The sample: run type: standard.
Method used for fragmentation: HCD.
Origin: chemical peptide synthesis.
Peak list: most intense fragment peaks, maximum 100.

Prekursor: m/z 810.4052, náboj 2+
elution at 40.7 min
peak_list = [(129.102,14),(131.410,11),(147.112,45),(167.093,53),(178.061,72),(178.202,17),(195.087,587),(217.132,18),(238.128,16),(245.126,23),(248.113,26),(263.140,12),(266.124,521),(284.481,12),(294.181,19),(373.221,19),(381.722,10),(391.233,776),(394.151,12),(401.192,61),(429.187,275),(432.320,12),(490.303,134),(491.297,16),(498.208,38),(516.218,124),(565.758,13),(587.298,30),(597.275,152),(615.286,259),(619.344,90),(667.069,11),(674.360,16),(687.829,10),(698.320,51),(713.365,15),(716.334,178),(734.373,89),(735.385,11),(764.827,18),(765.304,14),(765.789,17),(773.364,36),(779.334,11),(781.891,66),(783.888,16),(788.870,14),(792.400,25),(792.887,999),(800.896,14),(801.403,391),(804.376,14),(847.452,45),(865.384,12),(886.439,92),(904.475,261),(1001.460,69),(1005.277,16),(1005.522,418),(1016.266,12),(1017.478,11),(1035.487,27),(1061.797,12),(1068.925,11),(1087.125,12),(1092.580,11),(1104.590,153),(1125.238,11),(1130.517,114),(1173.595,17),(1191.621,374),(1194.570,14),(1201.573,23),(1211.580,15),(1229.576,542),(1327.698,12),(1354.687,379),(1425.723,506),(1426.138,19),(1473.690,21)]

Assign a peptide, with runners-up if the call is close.
#1 GHAYSVTGLDEVPFK 99%

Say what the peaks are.
y1-H2O+ (129.10), y1+ (147.11), a2+ (167.09), b2+ (195.09), internal PF-CO (217.13), a3+ (238.13), internal PF (245.13), b3-H2O+ (248.11), b3+ (266.12), y2+ (294.18), y3-H2O+ (373.22), y3+ (391.23), a4+ (401.19), b4+ (429.19), y4+ (490.30), b5-H2O+ (498.21), b5+ (516.22), b11++ (565.76), b6-H2O+ (597.28), b6+ (615.29), y5+ (619.34), b7-H2O+ (698.32), y13++ (713.37), b7+ (716.33), y6+ (734.37), y14++ (781.89), p-H2O++ (801.40), y7+ (847.45), b9+ (886.44), y8+ (904.48), b10+ (1001.46), y9+ (1005.52), y10+ (1104.59), b11+ (1130.52), y11+ (1191.62), b12+ (1229.58), y12+ (1354.69), y13+ (1425.72), b14+ (1473.69)

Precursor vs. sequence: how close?
From the calculated m/z, 810.4068, an error of -2.0 ppm follows.